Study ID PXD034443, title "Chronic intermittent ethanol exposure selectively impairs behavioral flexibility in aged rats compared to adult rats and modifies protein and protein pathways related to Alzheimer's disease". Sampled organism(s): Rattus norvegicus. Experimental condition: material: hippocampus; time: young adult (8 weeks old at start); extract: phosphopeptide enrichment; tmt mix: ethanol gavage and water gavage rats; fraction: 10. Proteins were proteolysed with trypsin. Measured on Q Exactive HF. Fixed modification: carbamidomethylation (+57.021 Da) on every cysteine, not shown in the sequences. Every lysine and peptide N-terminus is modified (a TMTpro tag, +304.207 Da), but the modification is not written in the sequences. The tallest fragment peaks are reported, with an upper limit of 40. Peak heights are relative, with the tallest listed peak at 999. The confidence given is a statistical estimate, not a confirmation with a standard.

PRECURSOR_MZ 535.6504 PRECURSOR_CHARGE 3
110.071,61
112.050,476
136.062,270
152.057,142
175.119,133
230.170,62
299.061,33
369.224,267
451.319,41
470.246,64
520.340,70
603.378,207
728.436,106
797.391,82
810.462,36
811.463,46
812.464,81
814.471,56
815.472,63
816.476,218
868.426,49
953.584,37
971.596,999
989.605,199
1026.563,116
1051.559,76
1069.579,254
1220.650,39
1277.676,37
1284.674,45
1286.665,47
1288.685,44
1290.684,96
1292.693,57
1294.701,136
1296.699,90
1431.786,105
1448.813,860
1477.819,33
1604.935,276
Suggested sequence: KAPTEGHTR
Reliability: good
Modified residues: only the fixed ones
Formula: C57[13C]14H119N17[15N]4O20
Error: +0.1 ppm
Intensity explained: 11%
Backbone bonds with an ion: 4 of 8
Taxon: Rattus norvegicus
Precursor neutral mass: 1603.929 Da
Stretches of unproven order: P3-E5, G6-T8
Assignments: imm H = 110.071 | y(1) = 175.119 | y(4) = 470.246 | y(7) = 797.391 | y(8) = 868.426 | precursor = 1604.935